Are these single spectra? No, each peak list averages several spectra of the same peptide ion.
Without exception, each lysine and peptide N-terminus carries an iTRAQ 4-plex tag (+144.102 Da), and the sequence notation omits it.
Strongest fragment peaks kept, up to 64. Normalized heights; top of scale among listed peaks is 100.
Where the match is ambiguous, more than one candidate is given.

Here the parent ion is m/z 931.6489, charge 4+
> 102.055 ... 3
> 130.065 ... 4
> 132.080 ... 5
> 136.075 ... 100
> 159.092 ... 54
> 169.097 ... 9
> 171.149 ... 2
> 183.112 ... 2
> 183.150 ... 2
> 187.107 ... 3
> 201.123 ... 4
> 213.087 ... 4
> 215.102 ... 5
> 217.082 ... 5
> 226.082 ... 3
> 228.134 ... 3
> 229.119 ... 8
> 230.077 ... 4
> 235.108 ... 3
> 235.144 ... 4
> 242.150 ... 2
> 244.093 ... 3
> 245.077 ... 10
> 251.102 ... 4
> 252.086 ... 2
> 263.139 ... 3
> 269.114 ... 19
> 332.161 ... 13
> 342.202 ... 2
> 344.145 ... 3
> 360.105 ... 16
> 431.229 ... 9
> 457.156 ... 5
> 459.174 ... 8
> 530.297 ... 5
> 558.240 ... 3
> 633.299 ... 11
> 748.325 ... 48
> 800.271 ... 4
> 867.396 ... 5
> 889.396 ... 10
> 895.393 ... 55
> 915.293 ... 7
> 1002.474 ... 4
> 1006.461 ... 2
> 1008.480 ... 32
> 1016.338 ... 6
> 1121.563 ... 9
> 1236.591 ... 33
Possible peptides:
#1 TGGTGDDFIIDW(+15.99)PDEDNNDDTPAYVVDEDLYS | 60%
Peak assignments: {"136.08": "immonium Y", "895.39": "b8", "159.09": "immonium W", "748.33": "b7", "1236.59": "b11", "1008.48": "b9", "269.11": "y2", "360.11": "int(DED)", "332.16": "int(PAY)", "633.30": "b6", "245.08": "int(DE)", "431.23": "int(PAYV)", "1121.56": "b10", "169.10": "int(PA)", "459.17": "int(VDED)", "229.12": "int(ID)", "457.16": "int(PDED)", "867.40": "a8", "217.08": "int(DT)", "530.30": "int(PAYVV)", "215.10": "int(VD)", "251.10": "y2-18", "213.09": "int(PD)", "201.12": "int(ID-28)", "235.14": "int(YV-28)", "230.08": "int(DN)", "263.14": "int(YV)", "187.11": "int(VD-28)", "102.06": "immonium E", "344.15": "int(VDE)", "235.11": "int(AY)", "342.20": "int(IID)"}

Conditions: Organism(s): Plasmodium falciparum. Method used for fragmentation: HCD.